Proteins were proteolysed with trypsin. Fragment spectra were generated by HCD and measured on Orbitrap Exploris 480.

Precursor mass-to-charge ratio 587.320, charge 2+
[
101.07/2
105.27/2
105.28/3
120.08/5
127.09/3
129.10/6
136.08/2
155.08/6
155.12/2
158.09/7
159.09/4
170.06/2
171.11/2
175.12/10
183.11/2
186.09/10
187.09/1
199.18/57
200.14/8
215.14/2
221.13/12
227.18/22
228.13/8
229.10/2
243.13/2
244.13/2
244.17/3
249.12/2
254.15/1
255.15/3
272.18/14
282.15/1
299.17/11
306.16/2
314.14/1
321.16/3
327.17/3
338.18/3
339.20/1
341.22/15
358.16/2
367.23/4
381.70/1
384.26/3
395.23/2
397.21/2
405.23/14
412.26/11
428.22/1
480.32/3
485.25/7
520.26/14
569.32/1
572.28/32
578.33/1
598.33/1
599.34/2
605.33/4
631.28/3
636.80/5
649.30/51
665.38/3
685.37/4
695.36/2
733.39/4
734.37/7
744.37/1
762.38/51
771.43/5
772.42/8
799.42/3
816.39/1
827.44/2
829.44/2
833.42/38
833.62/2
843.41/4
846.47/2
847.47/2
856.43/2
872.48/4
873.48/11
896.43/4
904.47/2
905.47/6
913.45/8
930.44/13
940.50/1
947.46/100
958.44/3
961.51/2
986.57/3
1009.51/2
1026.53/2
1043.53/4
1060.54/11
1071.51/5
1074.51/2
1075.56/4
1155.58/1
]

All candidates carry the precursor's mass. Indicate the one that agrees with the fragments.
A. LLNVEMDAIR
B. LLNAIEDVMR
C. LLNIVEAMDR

B fits best.

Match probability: 0.99
What each peak is:
mz,ion
158.09,y1-NH3+
175.12,y1+
186.09,int(NA)
199.18,a2+
200.14,int(LN-CO)
215.14,int(IE-CO)
227.18,b2+
228.13,int(LN)
243.13,int(IE)
299.17,int(LNA)
306.16,y2+
341.22,b3+
358.16,int(IED)
381.70,y6++
384.26,a4+
395.23,b4-NH3+
405.23,y3+
412.26,b4+
520.26,y4+
631.28,y5-H2O+
649.30,y5+
744.37,y6-H2O+
762.38,y6+
816.39,y7-NH3+
833.42,y7+
930.44,y8-NH3+
947.46,y8+
1043.53,y9-NH3+
1060.54,y9+